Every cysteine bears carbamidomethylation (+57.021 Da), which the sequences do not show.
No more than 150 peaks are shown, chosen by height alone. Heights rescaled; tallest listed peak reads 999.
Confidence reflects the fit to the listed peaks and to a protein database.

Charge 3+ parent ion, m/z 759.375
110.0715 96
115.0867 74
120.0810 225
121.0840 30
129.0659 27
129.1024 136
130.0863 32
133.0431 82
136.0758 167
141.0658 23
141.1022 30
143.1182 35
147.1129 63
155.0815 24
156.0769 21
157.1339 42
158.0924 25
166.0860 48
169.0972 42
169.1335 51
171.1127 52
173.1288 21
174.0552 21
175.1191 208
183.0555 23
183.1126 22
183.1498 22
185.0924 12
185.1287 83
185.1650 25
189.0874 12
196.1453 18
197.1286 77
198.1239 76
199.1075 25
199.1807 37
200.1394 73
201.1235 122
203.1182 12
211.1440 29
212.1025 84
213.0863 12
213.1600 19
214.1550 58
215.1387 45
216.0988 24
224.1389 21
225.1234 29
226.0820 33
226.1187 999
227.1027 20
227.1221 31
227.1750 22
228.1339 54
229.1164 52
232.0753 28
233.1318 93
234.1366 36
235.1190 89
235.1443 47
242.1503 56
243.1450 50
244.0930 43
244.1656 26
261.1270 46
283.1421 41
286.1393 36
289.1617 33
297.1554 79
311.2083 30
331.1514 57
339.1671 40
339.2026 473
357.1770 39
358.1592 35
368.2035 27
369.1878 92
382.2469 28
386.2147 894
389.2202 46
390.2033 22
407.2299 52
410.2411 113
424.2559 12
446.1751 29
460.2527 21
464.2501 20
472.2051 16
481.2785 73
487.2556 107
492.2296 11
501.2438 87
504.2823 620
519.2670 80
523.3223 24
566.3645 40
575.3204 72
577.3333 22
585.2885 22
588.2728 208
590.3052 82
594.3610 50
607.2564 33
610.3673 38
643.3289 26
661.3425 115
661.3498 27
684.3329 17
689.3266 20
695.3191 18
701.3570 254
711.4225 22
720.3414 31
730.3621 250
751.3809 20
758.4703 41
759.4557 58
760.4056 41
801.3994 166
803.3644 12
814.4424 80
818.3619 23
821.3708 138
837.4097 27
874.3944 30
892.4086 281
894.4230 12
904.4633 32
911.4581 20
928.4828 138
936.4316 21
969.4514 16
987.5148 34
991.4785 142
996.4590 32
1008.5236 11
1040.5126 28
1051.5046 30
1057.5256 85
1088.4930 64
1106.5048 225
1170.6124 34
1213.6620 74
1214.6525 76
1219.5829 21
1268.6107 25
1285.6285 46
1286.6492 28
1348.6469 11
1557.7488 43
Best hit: HPNAVAACAVDLENLISDPNR, very high
Modifications: only the fixed ones
Calculated mass: 2275.1015 Da
Share of listed intensity explained: 38%
Bond coverage: 17 of 20
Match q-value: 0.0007
Matched peaks: H immonium (110.0715), C(cam) immonium (133.0431), y1-NH3 (158.0924), y1 (175.1191), b2 (235.1190), internal-AVA (242.1503), internal-PNA (283.1421), internal-AVD (286.1393), y2 (289.1617), b3-H2O (331.1514), internal-LEN-H2O (339.1671), internal-LEN (357.1770), internal-DLE (358.1592), y3-H2O (368.2035), y3-NH3 (369.1878), y3 (386.2147), internal-DLEN (472.2051), y4 (501.2438), b5 (519.2670), y5 (588.2728), b6 (590.3052), y11²⁺ (643.3289), b7 (661.3425), y6-NH3 (684.3329), y6 (701.3570), b8-H2O (803.3644), y7 (814.4424), b8 (821.3708), b9-H2O (874.3944), b9 (892.4086), y8-NH3 (911.4581), y8 (928.4828), b10 (991.4785), b20²⁺ (1051.5046), y9 (1057.5256), b11-H2O (1088.4930), b11 (1106.5048), y10 (1170.6124), b12 (1219.5829), y11-NH3 (1268.6107), y11 (1285.6285), b15-H2O (1557.7488)

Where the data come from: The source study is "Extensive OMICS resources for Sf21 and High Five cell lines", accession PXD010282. Species in the dataset: Spodoptera frugiperda and Trichoplusia ni. Experimental condition: strain: Sf21; material: cells; extract: tryptic peptides, high pH reversed-phase prefractionated; method: MaxQuant Andromeda peak list, HCD FTMS. Enzyme used for proteolysis: trypsin. Fragment peaks have been charge-reduced to 1+ wherever their charge could be determined.